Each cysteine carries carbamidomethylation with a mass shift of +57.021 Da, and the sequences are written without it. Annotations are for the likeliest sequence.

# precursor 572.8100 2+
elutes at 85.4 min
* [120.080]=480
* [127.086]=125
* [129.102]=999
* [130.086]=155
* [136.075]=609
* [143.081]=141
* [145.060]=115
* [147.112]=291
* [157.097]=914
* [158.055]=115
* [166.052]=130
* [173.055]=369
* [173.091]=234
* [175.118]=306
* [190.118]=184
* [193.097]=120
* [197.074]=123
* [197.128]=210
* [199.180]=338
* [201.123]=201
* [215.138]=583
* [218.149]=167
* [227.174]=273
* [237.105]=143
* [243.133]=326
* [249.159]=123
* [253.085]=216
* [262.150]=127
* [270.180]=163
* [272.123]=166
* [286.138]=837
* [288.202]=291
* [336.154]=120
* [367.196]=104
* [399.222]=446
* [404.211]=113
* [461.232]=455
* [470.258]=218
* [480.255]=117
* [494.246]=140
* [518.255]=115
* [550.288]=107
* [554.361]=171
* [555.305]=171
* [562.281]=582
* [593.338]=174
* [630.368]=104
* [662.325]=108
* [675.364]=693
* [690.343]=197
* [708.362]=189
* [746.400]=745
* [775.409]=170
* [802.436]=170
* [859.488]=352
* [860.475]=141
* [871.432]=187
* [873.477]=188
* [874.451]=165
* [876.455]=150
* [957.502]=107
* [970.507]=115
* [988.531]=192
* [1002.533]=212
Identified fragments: y1+ +K 147.11, y2+ +A 218.15, y4+ +GE 404.21, y5+ +G 461.23, y6+ +T 562.28, y7+ +L 675.36, y8+ +A 746.40, y9+ +L 859.49, y10+ +E 988.53, b1+ +(+43.01)-L 157.10, b2+ +E 286.14, b3+ +L 399.22, b4+ +A 470.26, y1-NH3+ 130.09, y2-NH3+ 201.12, y10-H2O+ 970.51, a1+ 129.10, LT-H2O internal 197.13, LT internal 215.14, EL internal 243.13
Interpretation: (+43.01)-LELALTGGEAK
Confidence: 99%
Mods: carbamylation on the N-terminus
Elemental formula: C49H85N13O18
Error: -7.1 ppm
Source protein: A-kinase anchor protein 1, mitochondrial (AKAP1, Q92667)
Location: 131-141
Species: Homo sapiens

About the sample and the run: The sample was taken from Homo sapiens. Sample conditions: run type: fraction series; strain: HEK293; material: cells; dose: 1 mg peptide; fraction: 01. Protease for the digest: trypsin. Fragment ions were generated by HCD.